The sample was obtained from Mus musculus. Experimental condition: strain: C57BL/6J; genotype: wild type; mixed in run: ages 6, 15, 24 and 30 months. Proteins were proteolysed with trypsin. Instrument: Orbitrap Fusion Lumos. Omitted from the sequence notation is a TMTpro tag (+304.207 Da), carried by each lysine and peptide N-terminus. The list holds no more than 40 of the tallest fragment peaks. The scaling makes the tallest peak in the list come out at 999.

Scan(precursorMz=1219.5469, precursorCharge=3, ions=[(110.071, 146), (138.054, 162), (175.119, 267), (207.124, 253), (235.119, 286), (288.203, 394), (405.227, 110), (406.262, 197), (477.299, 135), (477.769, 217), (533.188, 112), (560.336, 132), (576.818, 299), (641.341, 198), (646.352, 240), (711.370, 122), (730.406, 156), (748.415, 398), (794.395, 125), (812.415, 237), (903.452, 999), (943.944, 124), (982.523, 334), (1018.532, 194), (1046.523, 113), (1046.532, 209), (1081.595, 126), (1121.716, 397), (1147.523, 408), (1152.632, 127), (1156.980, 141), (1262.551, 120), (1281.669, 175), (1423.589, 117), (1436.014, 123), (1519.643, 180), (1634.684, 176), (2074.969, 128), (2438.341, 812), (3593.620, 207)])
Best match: TAM[Oxidation]STPHVAEPAENEHDEQDEN[Deamidated]GAEASAELR
Conf.: 90%
Elemental formula: C142[13C]7H231N41[15N]2O62S
Calculated mass: 3655.6141 Da
Precursor mass error: +1.3 ppm
Matched intensity: 62%
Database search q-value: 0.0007
Organism: Mus musculus
Measured neutral mass: 3655.619 Da
Interpreted peaks: 110.071 is imm(H), 175.119 is y1, 207.124 is internal PH-CO, 235.119 is internal PH, 288.203 is y2, 405.227 is internal PHVA, 406.262 is b1, 477.299 is b2, 560.336 is b3-CH4SO, 646.352 is y6, 711.370 is b4, 748.415 is b5-CH4SO, 812.415 is b5, 903.452 is y9, 982.523 is b7-CH4SO, 1018.532 is a7, 1046.523 is b7, 1081.595 is b8-CH4SO, 1147.523 is y11, 1152.632 is b9-CH4SO, 1262.551 is y12, 1281.669 is b10-CH4SO, 1519.643 is y14, 1634.684 is y15